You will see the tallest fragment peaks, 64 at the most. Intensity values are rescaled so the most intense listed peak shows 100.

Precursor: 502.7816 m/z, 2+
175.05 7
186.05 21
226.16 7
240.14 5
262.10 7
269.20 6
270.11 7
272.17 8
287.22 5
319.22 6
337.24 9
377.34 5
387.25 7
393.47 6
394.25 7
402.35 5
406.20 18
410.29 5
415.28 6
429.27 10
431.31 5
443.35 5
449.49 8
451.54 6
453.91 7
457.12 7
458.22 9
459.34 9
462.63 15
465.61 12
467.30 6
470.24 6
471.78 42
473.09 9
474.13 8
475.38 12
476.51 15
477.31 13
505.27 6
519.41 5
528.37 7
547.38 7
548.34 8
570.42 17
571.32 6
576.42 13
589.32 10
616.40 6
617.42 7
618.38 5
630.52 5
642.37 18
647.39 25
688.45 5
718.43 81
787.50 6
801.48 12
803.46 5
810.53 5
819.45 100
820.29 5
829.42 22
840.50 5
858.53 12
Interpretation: (+57.02)-KTAAVC(+57.02)VAK [0.60] / K(+57.02)TAAVC(+57.02)VAK [0.30]
Positional isomers that this scan does not fully resolve.
Interpreted peaks (top candidate):
  186.05 b1
  269.20 b2-H2O
  270.11 b2-NH3
  287.22 b2
  410.29 y8(2+)
  429.27 b4
  477.31 y4
  528.37 b5
  576.42 y5
  647.39 y6
  688.45 b6
  718.43 y7
  787.50 b7
  801.48 y8-H2O
  819.45 y8
  820.29 y8 isotope
  840.50 b8-H2O
  858.53 b8

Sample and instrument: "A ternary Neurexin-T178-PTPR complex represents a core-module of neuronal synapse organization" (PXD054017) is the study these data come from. Species listed for the study: Mus musculus and Rattus norvegicus. Recorded for this sample: material: brain membrane fraction; treatment: affinity purification with anti-NRX1A; method: Orbitrap Elite, CID top10. Digestion protease: trypsin. Fragments were measured at unit resolution, so match them within 0.5 m/z.